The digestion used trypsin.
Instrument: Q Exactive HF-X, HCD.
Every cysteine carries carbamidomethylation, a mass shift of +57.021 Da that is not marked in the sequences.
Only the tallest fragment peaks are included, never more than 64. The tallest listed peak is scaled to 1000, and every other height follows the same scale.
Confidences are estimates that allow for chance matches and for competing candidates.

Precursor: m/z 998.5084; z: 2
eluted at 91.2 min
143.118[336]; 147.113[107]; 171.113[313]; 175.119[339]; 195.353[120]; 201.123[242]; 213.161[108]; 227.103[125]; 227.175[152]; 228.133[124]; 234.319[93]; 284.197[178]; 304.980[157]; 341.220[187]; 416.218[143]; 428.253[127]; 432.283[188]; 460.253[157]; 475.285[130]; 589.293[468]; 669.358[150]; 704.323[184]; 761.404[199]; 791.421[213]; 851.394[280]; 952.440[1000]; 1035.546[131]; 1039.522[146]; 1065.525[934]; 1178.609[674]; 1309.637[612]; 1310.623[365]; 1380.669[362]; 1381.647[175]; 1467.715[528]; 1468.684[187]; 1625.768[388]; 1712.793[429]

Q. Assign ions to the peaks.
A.
143.12 a2
171.11 b2
175.12 y1
201.12 int LS
227.18 int IL
284.20 b3
428.25 b5
460.25 y4
589.29 y5
669.36 b8-18
704.32 y6
851.39 y7
952.44 y8
1065.53 y9
1178.61 y10
1309.64 y11
1380.67 y12
1467.72 y13
1625.77 y15

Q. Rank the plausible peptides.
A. GILSGTSAMLLTFDEGEVR
Estimated probability: 99%

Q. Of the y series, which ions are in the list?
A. y1, y4, y5, y6, y7, y8, y9, y10, y11, y12, y13 and y15.

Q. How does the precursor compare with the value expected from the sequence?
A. The m/z should be 998.5064 in theory, so the error is +2.0 ppm.

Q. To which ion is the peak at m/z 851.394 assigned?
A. m/z 851.394 is y7: the last 7 residues (FDEGEVR), charge 1+.